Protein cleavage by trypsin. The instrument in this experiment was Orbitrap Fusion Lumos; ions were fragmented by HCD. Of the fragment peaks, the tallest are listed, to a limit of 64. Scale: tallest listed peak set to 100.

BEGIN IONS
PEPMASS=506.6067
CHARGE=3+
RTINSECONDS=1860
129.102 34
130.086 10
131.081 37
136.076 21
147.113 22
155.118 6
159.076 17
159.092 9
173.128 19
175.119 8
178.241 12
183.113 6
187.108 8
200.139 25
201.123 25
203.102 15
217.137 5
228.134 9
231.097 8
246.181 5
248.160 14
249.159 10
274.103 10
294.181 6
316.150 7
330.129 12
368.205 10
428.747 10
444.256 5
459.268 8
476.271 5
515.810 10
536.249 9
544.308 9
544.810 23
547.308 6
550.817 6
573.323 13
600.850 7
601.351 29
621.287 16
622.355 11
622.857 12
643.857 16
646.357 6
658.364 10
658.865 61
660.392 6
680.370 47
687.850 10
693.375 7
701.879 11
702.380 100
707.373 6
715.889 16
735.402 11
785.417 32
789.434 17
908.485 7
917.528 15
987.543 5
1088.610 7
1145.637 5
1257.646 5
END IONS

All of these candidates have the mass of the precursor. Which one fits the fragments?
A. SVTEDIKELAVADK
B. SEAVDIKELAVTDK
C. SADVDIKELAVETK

SADVDIKELAVETK, option C. Tally of matched b and y ions: 3 for A, 2 for B and 16 for C.

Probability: 99%
Assigned peaks:
- y1, 147.113
- y2, 248.160
- y4, 476.271
- y5, 547.308
- y6, 660.392
- y7, 789.434
- y8, 917.528
- y8^2, 459.268
- y9^2, 515.810
- y10, 1145.637
- y10^2, 573.323
- y11^2, 622.857
- y12^2, 680.370
- y13^2, 715.889
- b2, 159.076
- b3, 274.103
- y1-H2O, 129.102
- y1-NH3, 130.086
- y13-NH3^2, 707.373
- a2, 131.081
- int(DVD), 330.129